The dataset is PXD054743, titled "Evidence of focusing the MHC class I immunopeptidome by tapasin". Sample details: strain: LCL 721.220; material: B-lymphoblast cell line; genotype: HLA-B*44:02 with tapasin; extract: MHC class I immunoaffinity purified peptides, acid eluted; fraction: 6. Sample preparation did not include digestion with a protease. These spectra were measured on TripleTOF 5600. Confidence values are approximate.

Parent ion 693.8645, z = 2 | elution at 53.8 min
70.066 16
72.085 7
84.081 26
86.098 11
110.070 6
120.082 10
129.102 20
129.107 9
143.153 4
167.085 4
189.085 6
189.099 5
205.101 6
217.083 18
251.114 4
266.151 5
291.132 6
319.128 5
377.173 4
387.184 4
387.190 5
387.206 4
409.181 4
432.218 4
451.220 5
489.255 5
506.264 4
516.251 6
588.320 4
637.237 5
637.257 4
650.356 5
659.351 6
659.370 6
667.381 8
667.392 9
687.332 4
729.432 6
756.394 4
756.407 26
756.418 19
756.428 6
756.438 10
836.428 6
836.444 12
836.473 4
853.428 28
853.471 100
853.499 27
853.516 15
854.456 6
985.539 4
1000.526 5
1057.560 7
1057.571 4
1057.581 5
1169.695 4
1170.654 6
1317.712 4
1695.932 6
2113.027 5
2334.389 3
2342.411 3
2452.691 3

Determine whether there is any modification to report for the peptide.
The answer is no.

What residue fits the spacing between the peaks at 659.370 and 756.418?
The observed gap, 97.048, agrees with the residue mass of proline (P), 97.053.

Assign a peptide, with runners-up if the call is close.
SELGFPPAVQRW
Certainty: 99%

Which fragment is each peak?
205.101 [y1 +W], 489.255 [y3 +QR], 588.320 [y4 +V], 659.370 [y5 +A], 756.418 [y6 +P], 853.471 [y7 +P], 1000.526 [y8 +F], 1057.560 [y9 +G], 1170.654 [y10 +L], 650.356 [y11++ +E], 217.083 [b2 +SE], 387.190 [b4 +LG], 836.444 [y7-NH3], 516.251 [b5-H2O], 189.085 [a2], 266.151 [internal PPA], 70.066 [Imm-P], 86.098 [Imm-L/I], 120.082 [Imm-F]

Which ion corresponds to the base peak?
Assignment for m/z 853.471: y7, i.e. the last 7 residues (PPAVQRW), charge 1+.